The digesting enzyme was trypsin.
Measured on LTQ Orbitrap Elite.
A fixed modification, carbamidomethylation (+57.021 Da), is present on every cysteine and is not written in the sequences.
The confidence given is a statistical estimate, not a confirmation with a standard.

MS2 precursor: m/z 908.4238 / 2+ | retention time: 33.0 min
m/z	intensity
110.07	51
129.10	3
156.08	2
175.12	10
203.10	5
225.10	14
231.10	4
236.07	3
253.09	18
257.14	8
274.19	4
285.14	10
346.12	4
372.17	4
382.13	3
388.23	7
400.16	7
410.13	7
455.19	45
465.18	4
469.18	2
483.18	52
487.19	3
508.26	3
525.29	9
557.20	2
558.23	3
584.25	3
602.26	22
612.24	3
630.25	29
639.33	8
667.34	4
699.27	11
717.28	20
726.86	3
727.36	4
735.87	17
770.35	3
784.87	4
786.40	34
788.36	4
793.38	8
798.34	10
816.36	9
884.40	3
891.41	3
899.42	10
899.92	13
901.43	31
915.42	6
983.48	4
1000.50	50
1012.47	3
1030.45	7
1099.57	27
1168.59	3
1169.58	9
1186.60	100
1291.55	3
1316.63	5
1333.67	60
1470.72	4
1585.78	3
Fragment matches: 175.12 is y1 +R, 274.19 is y2 +V, 388.23 is y3 +N, 525.29 is y4 +H, 639.33 is y5 +N, 786.40 is y6 +F, 901.43 is y7 +D, 1000.50 is y8 +V, 1099.57 is y9 +V, 1186.60 is y10 +S, 1333.67 is y11 +F, 667.34 is y11^2, 1470.72 is y12 +H, 735.87 is y12^2, 793.38 is y13^2 +D, 231.10 is b2 +TE, 346.12 is b3 +D, 483.18 is b4 +H, 630.25 is b5 +F, 717.28 is b6 +S, 816.36 is b7 +V, 915.42 is b8 +V, 1030.45 is b9 +D, 1291.55 is b11 +FN, 508.26 is y4-NH3, 884.40 is y7-NH3, 983.48 is y8-NH3, 1168.59 is y10-H2O, 1169.58 is y10-NH3, 1316.63 is y11-NH3, 726.86 is y12-H2O^2, 727.36 is y12-NH3^2, 784.87 is y13-NH3^2, 465.18 is b4-H2O, 612.24 is b5-H2O, 699.27 is b6-H2O, 798.34 is b7-H2O, 203.10 is a2, 455.19 is a4, 602.26 is a5, 788.36 is a7, 899.42 is precursor-H2O^2, 899.92 is precursor-NH3^2, 225.10 is int. DH-CO, 253.09 is int. DH, 257.14 is int. HF-CO, 285.14 is int. HF, 372.17 is int. HFS, 382.13 is int. EDH, 400.16 is int. DHF, 487.19 is int. DHFS, 110.07 is imm H
Likeliest peptide: TEDHFSVVDFNHNVR, 99%
Modified residues: none
Molecular formula: C79H114N24O26
Precursor error: -0.3 ppm
Intensity explained: 96%
Precursor neutral mass: 1814.833 Da
Residues whose order the peaks leave open: T1-E2